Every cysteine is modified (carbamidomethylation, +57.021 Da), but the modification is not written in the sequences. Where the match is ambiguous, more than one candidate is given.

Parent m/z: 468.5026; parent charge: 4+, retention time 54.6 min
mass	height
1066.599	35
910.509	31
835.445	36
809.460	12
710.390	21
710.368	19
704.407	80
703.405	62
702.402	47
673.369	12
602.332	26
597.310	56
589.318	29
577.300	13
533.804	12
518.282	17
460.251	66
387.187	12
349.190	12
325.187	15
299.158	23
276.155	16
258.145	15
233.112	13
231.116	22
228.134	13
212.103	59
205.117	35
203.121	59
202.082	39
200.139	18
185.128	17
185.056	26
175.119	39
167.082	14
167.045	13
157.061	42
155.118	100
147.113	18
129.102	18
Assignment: SNPNIAAHGVTVLHGLDR, confident, 99%
Molecular formula: C80H131N27O25
Monoisotopic mass: 1869.9809 Da
Intensity explained: 31%
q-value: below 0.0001
Taxon: Dicentrarchus labrax
Order not fixed by the main ion series: S1-N2, P3-I5, G9-V10, G15-D17
Interpreted peaks: y4 (460.251), b2 (202.082), y1 (175.119), y10 (1066.599), y8 (910.509), b2-NH3 (185.056), y11++ (602.332), y5++ (299.158), y6 (710.390), PNI internal (325.187), GVT internal (258.145), y13++ (673.369), y10++ (533.804), y7 (809.460)

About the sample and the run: The sample under study is from Dicentrarchus labrax. Conditions of this sample: material: liver; time: 85 days of feeding. The peptides result from digestion with trypsin. Measured on Q Exactive.